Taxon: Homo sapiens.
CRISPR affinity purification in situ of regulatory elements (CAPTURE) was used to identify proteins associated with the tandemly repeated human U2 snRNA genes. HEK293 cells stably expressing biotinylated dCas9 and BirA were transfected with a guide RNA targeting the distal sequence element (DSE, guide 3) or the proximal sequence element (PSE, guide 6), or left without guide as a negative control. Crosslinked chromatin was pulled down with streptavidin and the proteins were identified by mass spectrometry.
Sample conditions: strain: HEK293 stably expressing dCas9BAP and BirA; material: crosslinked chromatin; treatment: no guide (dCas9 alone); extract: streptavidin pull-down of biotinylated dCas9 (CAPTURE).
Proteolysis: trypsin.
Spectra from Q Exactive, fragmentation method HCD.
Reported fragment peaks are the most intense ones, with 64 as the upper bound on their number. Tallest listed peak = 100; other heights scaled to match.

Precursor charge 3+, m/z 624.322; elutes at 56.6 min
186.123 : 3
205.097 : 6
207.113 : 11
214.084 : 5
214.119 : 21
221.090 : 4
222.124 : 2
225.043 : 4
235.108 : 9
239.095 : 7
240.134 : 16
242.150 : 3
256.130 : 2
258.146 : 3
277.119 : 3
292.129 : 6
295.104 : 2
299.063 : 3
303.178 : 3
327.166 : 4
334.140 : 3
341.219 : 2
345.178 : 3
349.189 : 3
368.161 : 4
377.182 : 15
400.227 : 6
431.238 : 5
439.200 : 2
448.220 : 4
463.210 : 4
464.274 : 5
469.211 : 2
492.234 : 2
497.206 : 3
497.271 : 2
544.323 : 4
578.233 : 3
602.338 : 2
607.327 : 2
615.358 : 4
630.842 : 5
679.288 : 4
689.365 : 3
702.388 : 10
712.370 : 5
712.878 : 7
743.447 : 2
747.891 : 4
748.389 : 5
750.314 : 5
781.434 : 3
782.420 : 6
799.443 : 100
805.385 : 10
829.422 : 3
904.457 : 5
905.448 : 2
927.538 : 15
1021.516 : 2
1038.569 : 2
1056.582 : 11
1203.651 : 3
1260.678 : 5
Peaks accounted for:
186.123: a2+
205.097: internal GF
207.113: internal YA-CO
214.119: b2+
235.108: internal YA
240.134: internal EK-H2O
242.150: internal IQ
256.130: internal PSA
258.146: internal EK
277.119: internal FE
292.129: internal AYG
303.178: y2+
334.140: internal GFE
349.189: a3+
368.161: internal YGF
377.182: b3+
400.227: y7++
431.238: y3+
439.200: internal AYGF
448.220: b4+
464.274: y8++
497.206: internal YGFE
497.271: internal PSAIQ
544.323: y4+
615.358: y5+
630.842: y11++
702.388: y6+
712.370: y12++
712.878: y12++ isotope
747.891: y13++
748.389: y13++ isotope
781.434: y7-H2O+
782.420: y7-NH3+
799.443: y7+
829.422: y14++
927.538: y8+
1038.569: y9-H2O+
1056.582: y9+
1203.651: y10+
1260.678: y11+
Top candidate: (carb)-GIYAYGFEKPSAIQQR - 85%
Mods: carbamylation on the N-terminus; Formula: C85H127N23O25; Calculated mass: 1869.9373 Da; Explained intensity: 80%; Cleavages seen: 13 of 15